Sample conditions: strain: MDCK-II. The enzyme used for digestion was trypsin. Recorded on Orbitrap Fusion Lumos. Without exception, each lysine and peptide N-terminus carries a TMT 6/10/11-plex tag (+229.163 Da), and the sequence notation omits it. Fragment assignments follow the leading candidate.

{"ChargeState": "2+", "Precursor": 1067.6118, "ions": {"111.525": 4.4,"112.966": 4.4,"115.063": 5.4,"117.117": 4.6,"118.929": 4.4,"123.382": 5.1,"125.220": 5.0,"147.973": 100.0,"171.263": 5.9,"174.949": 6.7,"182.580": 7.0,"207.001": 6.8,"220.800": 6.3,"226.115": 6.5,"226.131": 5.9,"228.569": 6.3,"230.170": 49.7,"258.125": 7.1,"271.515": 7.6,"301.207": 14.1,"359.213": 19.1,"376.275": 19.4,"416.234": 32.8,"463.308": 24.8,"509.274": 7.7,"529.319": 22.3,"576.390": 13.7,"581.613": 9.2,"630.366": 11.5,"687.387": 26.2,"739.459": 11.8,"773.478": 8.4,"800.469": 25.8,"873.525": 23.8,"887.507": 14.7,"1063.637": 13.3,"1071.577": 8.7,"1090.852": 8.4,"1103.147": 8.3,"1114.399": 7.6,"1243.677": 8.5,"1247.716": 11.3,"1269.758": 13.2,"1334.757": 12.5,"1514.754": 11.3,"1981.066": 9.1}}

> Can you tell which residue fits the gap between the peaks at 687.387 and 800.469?
The separation is 113.082, consistent with leucine or isoleucine (L/I) at residue mass 113.084.

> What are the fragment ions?
mz,ion
376.275,y1 +K
463.308,y2 +S
576.390,y3 +L
739.459,y4 +Y
1063.637,y7 +PNL
1247.716,y9 +PS
1334.757,y10 +S
301.207,b1 +A
416.234,b2 +D
529.319,b3 +L
630.366,b4 +T
687.387,b5 +G
800.469,b6 +I
887.507,b7 +S
1071.577,b9 +PS
509.274,int PSPNL
230.170,cleaved tag

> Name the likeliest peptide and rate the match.
ADLTGISPSPNLYLSK 99%